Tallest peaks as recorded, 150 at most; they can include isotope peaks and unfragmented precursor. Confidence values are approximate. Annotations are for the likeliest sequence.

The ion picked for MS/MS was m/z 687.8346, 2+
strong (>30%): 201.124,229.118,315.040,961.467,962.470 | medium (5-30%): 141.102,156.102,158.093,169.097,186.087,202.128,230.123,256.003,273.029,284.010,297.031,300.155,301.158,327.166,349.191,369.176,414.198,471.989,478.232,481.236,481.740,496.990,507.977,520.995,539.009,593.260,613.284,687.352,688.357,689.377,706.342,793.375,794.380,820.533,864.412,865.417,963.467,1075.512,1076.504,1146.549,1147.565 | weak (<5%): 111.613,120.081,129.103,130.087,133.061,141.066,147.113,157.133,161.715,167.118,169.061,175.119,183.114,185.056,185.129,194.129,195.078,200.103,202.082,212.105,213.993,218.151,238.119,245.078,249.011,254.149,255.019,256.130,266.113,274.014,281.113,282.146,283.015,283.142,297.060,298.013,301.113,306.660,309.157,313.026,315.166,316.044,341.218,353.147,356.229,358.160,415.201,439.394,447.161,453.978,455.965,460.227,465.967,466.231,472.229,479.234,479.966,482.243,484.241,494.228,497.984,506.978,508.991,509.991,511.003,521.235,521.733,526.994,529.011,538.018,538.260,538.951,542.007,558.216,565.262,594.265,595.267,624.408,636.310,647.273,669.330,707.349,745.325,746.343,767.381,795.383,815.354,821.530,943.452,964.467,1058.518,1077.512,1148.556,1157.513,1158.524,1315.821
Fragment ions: 147.113 -> y1 | 218.151 -> y2 | 349.191 -> y3 | 478.232 -> y4 | 593.260 -> y5 | 706.342 -> y6 | 793.375 -> y7 | 864.412 -> y8 | 961.467 -> y9 | 481.236 -> y9(2+) | 1075.512 -> y10 | 538.260 -> y10(2+) | 1146.549 -> y11 | 229.118 -> b2 | 300.155 -> b3 | 414.198 -> b4 | 1157.513 -> b11 | 129.103 -> y1-H2O | 130.087 -> y1-NH3 | 460.227 -> y4-H2O | 943.452 -> y9-H2O | 472.229 -> y9-H2O(2+) | 282.146 -> b3-H2O | 494.228 -> b5-NH3 | 565.262 -> b6-NH3 | 201.124 -> a2 | 141.102 -> int PA-CO | 157.133 -> int IA-CO | 158.093 -> int AN-CO | 169.097 -> int PA | 185.129 -> int IA | 186.087 -> int AN | 212.105 -> int NP | 238.119 -> int PAS-H2O | 245.078 -> int DE | 256.130 -> int PAS | 283.142 -> int ANP | 358.160 -> int LDE | 484.241 -> int PASLD | 613.284 -> int PASLDE | 202.128 -> a2 isotope | 230.123 -> b2 isotope | 301.158 -> b3 isotope | 415.201 -> b4 isotope | 479.234 -> y4 isotope | 481.740 -> y9(2+) isotope | 482.243 -> y9(2+) 2nd isotope | 594.265 -> y5 isotope | 595.267 -> y5 2nd isotope | 707.349 -> y6 isotope | 794.380 -> y7 isotope | 795.383 -> y7 2nd isotope | 865.417 -> y8 isotope | 962.470 -> y9 isotope | 963.467 -> y9 2nd isotope | 964.467 -> y9 3rd isotope | 1158.524 -> b11 isotope
Candidate sequences:
#1 DIANPASLDEMAK (near certain)
Chemical formula: C57H95N15O22S
Theoretical neutral mass: 1373.6497 Da
Precursor mass error: +3.6 ppm
Organism: Homo sapiens
Neutral mass: 1373.655 Da
Stretches of unproven order: D1-I2

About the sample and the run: Organism: Homo sapiens. Fragmented using HCD.